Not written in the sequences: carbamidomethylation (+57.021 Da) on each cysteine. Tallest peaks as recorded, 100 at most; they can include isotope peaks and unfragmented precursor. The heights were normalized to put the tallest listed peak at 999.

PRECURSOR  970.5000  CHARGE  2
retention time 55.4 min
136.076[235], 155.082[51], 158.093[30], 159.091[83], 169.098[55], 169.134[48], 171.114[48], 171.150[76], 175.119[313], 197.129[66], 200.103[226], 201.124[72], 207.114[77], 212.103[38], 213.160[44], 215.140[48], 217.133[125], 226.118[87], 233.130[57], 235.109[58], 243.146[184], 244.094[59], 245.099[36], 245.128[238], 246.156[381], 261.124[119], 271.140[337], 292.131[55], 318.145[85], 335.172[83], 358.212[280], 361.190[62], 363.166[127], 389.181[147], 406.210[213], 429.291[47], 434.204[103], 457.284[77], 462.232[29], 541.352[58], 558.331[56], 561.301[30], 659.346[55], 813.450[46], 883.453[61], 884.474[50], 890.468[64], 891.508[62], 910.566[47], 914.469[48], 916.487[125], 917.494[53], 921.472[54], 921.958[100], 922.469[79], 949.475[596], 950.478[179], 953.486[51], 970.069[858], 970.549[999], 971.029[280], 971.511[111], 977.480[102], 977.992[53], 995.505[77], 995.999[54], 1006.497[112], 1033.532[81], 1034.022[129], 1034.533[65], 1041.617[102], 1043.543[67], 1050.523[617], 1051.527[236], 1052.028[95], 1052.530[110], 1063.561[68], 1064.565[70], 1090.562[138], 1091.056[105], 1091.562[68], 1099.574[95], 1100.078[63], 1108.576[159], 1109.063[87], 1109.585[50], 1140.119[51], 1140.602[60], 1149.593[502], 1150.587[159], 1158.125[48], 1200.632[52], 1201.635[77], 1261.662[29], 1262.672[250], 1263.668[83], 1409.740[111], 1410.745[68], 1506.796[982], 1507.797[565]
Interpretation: AAGAYPFLVTPQYVTDAR
Conf.: 99%
Could also be: none
Modified residues: none; Elemental formula: C90H134N22O26; Calculated monoisotopic mass: 1938.9840 Da; Error: +0.8 ppm; Intensity explained: 57%; Backbone bonds with an ion: 12 of 17; Protein match: Luciferase-like domain-containing protein (FRAAL2905, Q0RLQ5); Residues: 145-162; Taxon: Frankia alni; Measured neutral mass: 1938.985 Da; Stretches of unproven order: A1-G3, P11-Y13, T15-D16
Ion assignments:
mz,ion
175.119,y1+
246.156,y2+
462.232,y4+
561.301,y5+
949.475,y8+
1050.523,y9+
1149.593,y10+
1262.672,y11+
1409.740,y12+
1506.796,y13+
200.103,b3+
271.140,b4+
434.204,b5+
158.093,y1-NH3+
243.146,a4+
406.210,a5+
201.124,int VT
207.114,int AY-CO
213.160,int LV
217.133,int PF-CO
226.118,int PQ
233.130,int YP-CO
235.109,int AY
245.128,int PF
261.124,int YP
292.131,int QY
358.212,int PFL
363.166,int AGAY
389.181,int PQY
457.284,int PFLV
558.331,int PFLVT
136.076,imm. Y
950.478,y8+ isotope
1051.527,y9+ isotope
1052.530,y9+ 2nd isotope
1150.587,y10+ isotope
1263.668,y11+ isotope
1410.745,y12+ isotope
1507.797,y13+ isotope

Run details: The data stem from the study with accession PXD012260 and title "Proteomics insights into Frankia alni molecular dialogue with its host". Material from Frankia alni ACN14a was analysed. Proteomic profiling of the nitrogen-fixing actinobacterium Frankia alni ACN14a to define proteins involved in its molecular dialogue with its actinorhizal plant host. Sample conditions: strain: ACN14a. Digest: trypsin. Analysis was carried out on Q Exactive.